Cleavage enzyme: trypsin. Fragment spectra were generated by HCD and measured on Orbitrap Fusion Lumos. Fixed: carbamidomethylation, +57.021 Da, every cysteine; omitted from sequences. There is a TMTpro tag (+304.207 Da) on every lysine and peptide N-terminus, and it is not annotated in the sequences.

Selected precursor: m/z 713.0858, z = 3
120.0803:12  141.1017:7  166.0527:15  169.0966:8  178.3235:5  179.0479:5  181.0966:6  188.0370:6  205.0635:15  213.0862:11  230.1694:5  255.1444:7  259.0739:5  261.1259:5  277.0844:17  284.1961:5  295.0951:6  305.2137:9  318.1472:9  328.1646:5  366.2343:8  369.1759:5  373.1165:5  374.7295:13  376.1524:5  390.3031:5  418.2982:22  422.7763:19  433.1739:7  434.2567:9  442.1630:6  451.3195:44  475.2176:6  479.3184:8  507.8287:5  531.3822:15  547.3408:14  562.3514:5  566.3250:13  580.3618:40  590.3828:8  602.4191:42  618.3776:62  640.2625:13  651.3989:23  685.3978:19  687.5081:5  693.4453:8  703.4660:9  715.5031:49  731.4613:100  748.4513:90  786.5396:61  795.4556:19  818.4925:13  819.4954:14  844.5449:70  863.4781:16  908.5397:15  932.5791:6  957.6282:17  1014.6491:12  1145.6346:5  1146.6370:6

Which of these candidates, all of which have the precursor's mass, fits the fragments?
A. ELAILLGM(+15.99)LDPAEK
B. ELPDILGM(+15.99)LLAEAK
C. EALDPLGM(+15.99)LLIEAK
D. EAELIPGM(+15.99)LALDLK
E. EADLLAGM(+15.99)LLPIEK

A, i.e. ELAILLGM(+15.99)LDPAEK. In terms of matched b and y ions, the counts are 13 for A, 4 for B, 4 for C, 2 for D and 4 for E.

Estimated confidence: 99%
Fragment matches:
141.1017: int(PA-CO)
169.0966: int(PA)
205.0635: int(GM(+15.99))
213.0862: int(DP)
261.1259: int(M(+15.99)L)
284.1961: int(LLG)
305.2137: cleaved tag
318.1472: int(LGM(+15.99))
374.7295: y4²⁺
376.1524: int(M(+15.99)LD)
433.1739: int(GM(+15.99)LD)
434.2567: b1
451.3195: y1
547.3408: b2
562.3514: y2-H2O
580.3618: y2
590.3828: a3
618.3776: b3
651.3989: y3
703.4660: a4
731.4613: b4
748.4513: y4
844.5449: b5
863.4781: y5
957.6282: b6
1014.6491: b7